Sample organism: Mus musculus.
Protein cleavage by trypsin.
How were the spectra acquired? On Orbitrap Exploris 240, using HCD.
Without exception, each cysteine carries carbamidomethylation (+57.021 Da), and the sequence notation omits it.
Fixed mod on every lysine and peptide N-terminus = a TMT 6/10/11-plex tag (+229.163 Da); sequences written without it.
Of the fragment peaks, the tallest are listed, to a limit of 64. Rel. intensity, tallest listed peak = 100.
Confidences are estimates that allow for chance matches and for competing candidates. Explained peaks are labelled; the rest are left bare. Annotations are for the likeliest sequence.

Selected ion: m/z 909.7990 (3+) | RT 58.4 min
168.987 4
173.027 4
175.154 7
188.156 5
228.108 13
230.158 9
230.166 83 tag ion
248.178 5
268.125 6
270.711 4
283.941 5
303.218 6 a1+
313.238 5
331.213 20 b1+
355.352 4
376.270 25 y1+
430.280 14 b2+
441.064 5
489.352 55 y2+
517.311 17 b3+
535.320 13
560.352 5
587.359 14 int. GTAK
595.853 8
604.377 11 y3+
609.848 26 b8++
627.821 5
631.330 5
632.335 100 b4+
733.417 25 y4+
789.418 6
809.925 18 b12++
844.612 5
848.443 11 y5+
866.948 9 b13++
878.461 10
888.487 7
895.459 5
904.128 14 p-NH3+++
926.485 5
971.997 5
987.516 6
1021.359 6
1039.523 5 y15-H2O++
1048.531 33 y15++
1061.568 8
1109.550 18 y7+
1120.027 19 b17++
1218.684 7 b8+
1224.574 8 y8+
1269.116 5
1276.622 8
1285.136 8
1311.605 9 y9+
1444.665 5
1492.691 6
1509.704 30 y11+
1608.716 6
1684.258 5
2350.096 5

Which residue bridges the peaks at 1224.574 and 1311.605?
The spacing comes out at 87.031. That corresponds to serine (S), residue mass 87.032.

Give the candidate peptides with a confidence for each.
{"TVSN[+0.9840]GTAKPTSDNFDEDLK": "99%"}